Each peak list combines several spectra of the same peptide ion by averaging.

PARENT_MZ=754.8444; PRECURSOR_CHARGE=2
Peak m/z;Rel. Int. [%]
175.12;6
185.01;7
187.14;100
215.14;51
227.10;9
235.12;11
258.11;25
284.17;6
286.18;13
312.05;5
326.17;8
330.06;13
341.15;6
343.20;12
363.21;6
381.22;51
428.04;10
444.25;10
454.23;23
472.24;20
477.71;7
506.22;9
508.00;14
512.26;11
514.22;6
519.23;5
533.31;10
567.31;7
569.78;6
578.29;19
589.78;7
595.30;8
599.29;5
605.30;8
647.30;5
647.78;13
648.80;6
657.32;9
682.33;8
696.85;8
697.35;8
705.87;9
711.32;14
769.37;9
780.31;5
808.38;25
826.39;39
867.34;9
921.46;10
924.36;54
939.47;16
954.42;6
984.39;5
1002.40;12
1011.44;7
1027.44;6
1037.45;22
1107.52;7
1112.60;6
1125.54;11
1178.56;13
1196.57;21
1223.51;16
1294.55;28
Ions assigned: 284.17 is y2, 381.22 is y3, 512.26 is y4, 780.31 is y6, 867.34 is y7, 924.36 is y8, 1037.45 is y9, 519.23 is y9^2, 1223.51 is y11, 1294.55 is y12, 647.78 is y12^2, 215.14 is b2, 286.18 is b3, 343.20 is b4, 472.24 is b5, 363.21 is y3-H2O, 595.30 is y5-H3PO4, 682.33 is y6-H3PO4, 769.37 is y7-H3PO4, 826.39 is y8-H3PO4, 939.47 is y9-H3PO4, 1125.54 is y11-H3PO4, 1196.57 is y12-H3PO4, 454.23 is b5-H2O, 567.31 is b6-H2O, 187.14 is a2, 444.25 is a5, 235.12 is internal PH, 258.11 is internal AGE
Call: TIAGEIGSST(+79.97)MPHK - 0.75; TIAGEIGSS(+79.97)TMPHK - 0.25
The peaks do not settle the modification site.
Source protein: Adenylosuccinate lyase (purB, P0AB89) | Protein positions: 288-301

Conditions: The sample comes from Escherichia coli. The fragmentation method was HCD.